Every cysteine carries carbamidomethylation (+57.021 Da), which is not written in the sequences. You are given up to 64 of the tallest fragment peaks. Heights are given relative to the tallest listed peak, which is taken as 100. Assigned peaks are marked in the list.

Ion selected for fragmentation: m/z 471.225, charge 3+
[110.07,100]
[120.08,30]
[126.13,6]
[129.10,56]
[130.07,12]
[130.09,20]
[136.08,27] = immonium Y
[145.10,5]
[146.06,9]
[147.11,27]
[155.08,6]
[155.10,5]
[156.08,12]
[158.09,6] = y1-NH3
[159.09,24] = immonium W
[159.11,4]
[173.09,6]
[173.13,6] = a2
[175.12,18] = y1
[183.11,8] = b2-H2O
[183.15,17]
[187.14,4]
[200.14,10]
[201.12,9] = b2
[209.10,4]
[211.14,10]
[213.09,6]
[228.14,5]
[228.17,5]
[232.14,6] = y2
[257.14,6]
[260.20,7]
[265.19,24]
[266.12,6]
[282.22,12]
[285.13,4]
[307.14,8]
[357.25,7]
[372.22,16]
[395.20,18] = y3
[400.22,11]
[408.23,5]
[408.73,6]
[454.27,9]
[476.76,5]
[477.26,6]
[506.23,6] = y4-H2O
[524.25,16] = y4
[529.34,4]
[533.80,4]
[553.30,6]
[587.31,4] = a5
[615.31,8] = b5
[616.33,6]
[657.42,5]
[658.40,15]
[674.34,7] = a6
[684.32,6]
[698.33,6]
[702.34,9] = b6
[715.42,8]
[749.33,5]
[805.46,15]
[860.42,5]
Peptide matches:
  SLREESWEYGR | near certain
Calculated mass: 1410.6528 Da
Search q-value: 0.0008
Protein: Putative RNA-binding protein Luc7-like 1 (Luc7l, Q9CYI4)
Position in protein: 331-341
Organism: Mus musculus
Observed mass: 1410.653 Da
Residues whose order the peaks leave open: S1-L2, R3-E5

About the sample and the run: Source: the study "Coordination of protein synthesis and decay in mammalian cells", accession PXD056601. Sampled organism(s): Mus musculus. The study asks how changes in global protein synthesis rates alter protein degradation and dilution rates in mammalian cells. It combines live-cell imaging and modelling with label-free proteomics of mouse fibroblasts (NIH/3T3) and mouse embryonic stem cells (CGR8) treated with cycloheximide or DMSO vehicle. Digested with trypsin. Spectra were acquired by HCD fragmentation; the instrument was Orbitrap Exploris 480.